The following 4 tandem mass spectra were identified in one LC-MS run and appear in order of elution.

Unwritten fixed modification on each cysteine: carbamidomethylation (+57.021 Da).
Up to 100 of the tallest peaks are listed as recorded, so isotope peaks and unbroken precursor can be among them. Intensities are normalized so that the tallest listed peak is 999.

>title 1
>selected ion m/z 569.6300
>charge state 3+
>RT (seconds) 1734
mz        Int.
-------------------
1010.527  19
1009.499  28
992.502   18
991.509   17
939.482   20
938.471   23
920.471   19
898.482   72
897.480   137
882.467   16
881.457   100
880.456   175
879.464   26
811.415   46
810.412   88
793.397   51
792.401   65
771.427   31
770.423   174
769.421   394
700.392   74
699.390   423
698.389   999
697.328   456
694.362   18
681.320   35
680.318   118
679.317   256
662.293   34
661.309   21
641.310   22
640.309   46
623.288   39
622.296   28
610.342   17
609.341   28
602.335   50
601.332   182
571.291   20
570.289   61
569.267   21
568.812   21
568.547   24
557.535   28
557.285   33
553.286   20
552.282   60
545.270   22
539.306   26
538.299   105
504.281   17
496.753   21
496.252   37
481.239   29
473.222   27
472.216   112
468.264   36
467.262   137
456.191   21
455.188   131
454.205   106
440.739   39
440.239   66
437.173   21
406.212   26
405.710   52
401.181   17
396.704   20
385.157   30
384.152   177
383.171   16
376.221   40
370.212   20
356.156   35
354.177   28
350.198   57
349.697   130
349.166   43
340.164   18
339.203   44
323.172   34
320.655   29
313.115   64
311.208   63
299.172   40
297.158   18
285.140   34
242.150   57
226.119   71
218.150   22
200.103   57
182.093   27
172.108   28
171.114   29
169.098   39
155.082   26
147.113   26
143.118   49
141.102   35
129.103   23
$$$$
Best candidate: QGSGAAPAGIQAPPQSAAK
Estimated probability: 0.90
Theoretical neutral mass: 1705.8747 Da; Error: -3.8 ppm; Explained intensity: 88%
Fragment matches: 698.389 is y7, 697.328 is b9, 699.390 is y7 13C, 769.421 is y8, 679.317 is b9-H2O, 601.332 is y6, 384.152 is b5-NH3, 880.456 is y9-NH3, 770.423 is y8 13C, 467.262 is int(PAGIQ), 897.480 is y9, 455.188 is b6-NH3, 349.697 is y7++, 680.318 is b9-H2O 13C, 472.216 is b6, 454.205 is b6-H2O, 538.299 is int(PAGIQA), 881.457 is y9-NH3 13C, 810.412 is b10, 700.392 is y7 13C2, 898.482 is y9 13C, 226.119 is int(PQ), 440.239 is y9-H2O++, 792.401 is b10-H2O, 313.115 is b4-NH3, 552.282 is int(PPQSAA), 242.150 is int(IQ), 350.198 is y7++ 13C, 200.103 is int(QA), 793.397 is b10-H2O 13C, 602.335 is y6 13C, 143.118 is int(GI-CO), 811.415 is b10 13C, 640.309 is b8, 339.203 is int(PAGI), 376.221 is y4, 299.172 is int(GIQ), 623.288 is b8-NH3, 169.098 is int(AP), 440.739 is y9-H2O++ 13C, 468.264 is int(PAGIQ) 13C, 681.320 is b9-H2O 13C2, 141.102 is int(AP-CO), 323.172 is int(PPQ), 771.427 is y8 13C2, 385.157 is b5-NH3 13C, 481.239 is int(PPQSA), 171.114 is int(GI), 609.341 is y13-H2O++, 1009.499 is b12, 622.296 is b8-H2O, 172.108 is int(QA-CO), 473.222 is b6 13C, 539.306 is int(PAGIQA) 13C, 147.113 is y1, 879.464 is y9-H2O, 938.471 is b11, 129.103 is y1-H2O, 218.150 is y2, 641.310 is b8 13C, 456.191 is b6-NH3 13C, 370.212 is int(AGIQ), 939.482 is b11 13C, 553.286 is int(PPQSAA) 13C, 920.471 is b11-H2O, 297.158 is int(QAP), 992.502 is b12-NH3, 504.281 is y5, 401.181 is b5, 991.509 is b12-H2O, 882.467 is y9-NH3 13C2, 383.171 is b5-H2O

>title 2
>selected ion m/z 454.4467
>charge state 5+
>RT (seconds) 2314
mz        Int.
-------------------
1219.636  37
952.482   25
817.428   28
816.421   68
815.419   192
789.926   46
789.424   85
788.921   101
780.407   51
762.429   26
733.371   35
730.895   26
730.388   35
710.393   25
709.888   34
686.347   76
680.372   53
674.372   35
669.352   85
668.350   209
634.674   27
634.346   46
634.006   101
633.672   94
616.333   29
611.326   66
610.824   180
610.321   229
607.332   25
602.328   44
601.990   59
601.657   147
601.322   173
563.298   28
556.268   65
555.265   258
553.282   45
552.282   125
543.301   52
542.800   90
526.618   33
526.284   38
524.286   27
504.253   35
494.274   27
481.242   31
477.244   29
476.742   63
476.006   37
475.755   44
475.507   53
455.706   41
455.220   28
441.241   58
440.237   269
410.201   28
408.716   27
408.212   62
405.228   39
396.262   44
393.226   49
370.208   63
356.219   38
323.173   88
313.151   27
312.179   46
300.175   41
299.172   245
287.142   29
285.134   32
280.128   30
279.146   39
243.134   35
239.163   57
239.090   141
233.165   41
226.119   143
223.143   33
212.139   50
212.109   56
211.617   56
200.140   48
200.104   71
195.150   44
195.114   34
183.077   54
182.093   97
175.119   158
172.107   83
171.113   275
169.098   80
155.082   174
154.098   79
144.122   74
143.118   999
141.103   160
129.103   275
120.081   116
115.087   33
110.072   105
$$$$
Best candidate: GIQAPPQSAAKPGLHFIDQHR
Estimated probability: 0.99
Theoretical neutral mass: 2267.1923 Da; Error: +2.1 ppm; Explained intensity: 77%
Fragment matches: 143.118 is a2, 171.113 is b2, 440.237 is y3, 555.265 is y4, 299.172 is b3, 610.321 is y10++, 668.350 is y5, 815.419 is y6, 610.824 is y10++ 13C, 155.082 is int(PG), 601.322 is y16+++, 141.103 is int(AP-CO), 175.119 is y1, 601.657 is y16+++ 13C, 226.119 is int(PQ), 552.282 is int(PPQSAA), 120.081 is Imm-F, 110.072 is Imm-H, 634.006 is y17+++ 13C, 788.921 is y14++, 633.672 is y17+++, 323.173 is int(PPQ), 789.424 is y14++ 13C, 669.352 is y5 13C, 172.107 is int(QA-CO), 169.098 is int(AP), 144.122 is a2 13C, 200.104 is int(QA), 816.421 is y6 13C, 611.326 is y10++ 13C2, 556.268 is y4 13C, 370.208 is b4, 476.742 is y7++, 408.212 is y6++, 601.990 is y16+++ 13C2, 441.241 is y3 13C, 212.109 is y3-NH3++, 780.407 is y14-NH3++, 200.140 is int(AK), 634.346 is y17+++ 13C2, 789.926 is y14++ 13C2, 312.179 is y2, 553.282 is int(PPQSAA) 13C, 396.262 is int(KPGL), 602.328 is y16+++ 13C3, 300.175 is b3 13C, 405.228 is int(PGLH), 526.284 is y14+++, 1219.636 is y10, 674.372 is y11++, 709.888 is y12++, 195.114 is int(PP), 526.618 is y14+++ 13C, 285.134 is int(HF), 481.242 is int(PPQSA), 477.244 is y7++ 13C, 410.201 is int(PPQS), 817.428 is y6 13C2, 408.716 is y6++ 13C, 313.151 is int(PQS), 634.674 is y17+++ 13C3, 710.393 is y12++ 13C, 952.482 is y7

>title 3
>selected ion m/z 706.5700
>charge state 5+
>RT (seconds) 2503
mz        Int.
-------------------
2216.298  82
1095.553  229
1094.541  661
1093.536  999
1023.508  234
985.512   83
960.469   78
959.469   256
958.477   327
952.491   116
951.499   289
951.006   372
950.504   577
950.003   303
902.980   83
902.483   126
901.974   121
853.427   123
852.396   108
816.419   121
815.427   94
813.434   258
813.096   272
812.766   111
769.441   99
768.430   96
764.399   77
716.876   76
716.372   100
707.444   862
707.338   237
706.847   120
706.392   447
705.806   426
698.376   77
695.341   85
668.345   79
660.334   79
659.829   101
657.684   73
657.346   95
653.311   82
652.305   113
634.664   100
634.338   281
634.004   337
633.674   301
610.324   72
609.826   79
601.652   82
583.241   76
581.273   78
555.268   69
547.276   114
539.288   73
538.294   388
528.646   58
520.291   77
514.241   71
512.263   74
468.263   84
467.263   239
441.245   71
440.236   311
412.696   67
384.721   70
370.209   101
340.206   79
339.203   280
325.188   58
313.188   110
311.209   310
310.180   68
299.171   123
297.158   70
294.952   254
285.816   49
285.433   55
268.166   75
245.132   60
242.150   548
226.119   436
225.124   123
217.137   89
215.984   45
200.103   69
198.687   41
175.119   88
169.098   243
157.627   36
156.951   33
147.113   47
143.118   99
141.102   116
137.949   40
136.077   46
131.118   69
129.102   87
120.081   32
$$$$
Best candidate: LQAATHQGSGAAPAGIQAPPQSAAKPGLHFIDQHR
Estimated probability: 0.90
Theoretical neutral mass: 3527.8134 Da; Error: +0.1 ppm; Explained intensity: 51%
Fragment matches: 1093.536 is b12, 1094.541 is b12 13C, 950.504 is y17++ 13C, 242.150 is b2, 226.119 is int(PAG), 951.006 is y17++ 13C2, 634.004 is y17+++ 13C, 440.236 is y3, 950.003 is y17++, 633.674 is y17+++, 634.338 is y17+++ 13C2, 339.203 is int(PAGI), 813.096 is y23+++ 13C, 813.434 is y23+++ 13C2, 467.263 is b5-H2O, 1095.553 is b12 13C2, 299.171 is int(GIQ), 225.124 is b2-NH3, 547.276 is b12++, 812.766 is y23+++, 313.188 is b3, 659.829 is b15++, 370.209 is int(AGIQ), 716.372 is b16++, 657.346 is y18+++, 815.427 is y6, 175.119 is y1, 468.263 is b5-H2O 13C, 985.512 is y18++, 668.345 is y5, 660.334 is b15++ 13C, 340.206 is int(PAGI) 13C, 716.876 is b16++ 13C, 268.166 is int(PGL), 657.684 is y18+++ 13C, 297.158 is int(QAP), 200.103 is int(GAA), 555.268 is y4, 120.081 is Imm-F

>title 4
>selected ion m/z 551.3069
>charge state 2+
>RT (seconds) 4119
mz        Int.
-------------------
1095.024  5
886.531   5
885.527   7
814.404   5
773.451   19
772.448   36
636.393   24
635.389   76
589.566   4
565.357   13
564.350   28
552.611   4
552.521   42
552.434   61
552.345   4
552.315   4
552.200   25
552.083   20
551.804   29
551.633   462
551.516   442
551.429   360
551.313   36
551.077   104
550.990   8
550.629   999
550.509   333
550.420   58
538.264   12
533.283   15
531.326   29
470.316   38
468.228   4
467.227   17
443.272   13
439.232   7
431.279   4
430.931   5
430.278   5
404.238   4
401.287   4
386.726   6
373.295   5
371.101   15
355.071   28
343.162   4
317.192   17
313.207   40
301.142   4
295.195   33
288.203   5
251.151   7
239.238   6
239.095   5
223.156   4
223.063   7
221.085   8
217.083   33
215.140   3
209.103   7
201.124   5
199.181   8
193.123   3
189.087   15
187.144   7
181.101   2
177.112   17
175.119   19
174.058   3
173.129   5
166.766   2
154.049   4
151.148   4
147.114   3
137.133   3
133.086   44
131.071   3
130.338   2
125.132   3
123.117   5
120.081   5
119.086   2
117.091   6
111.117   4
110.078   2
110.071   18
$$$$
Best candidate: SELHAYILR
Estimated probability: 0.99
Theoretical neutral mass: 1100.5978 Da; Error: +1.3 ppm; Explained intensity: 10%
Fragment matches: 635.389 is y5, 772.448 is y6, 217.083 is b2, 564.350 is y4, 636.393 is y5 13C, 175.119 is y1, 773.451 is y6 13C, 110.071 is Imm-H, 467.227 is b4, 189.087 is a2, 443.272 is y7++, 565.357 is y4 13C, 538.264 is b5, 885.527 is y7, 439.232 is a4, 386.726 is y6++, 288.203 is y2, 814.404 is b7, 886.531 is y7 13C, 401.287 is y3, 468.228 is b4 13C

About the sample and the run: This sample is of Homo sapiens origin. Frag. method: HCD.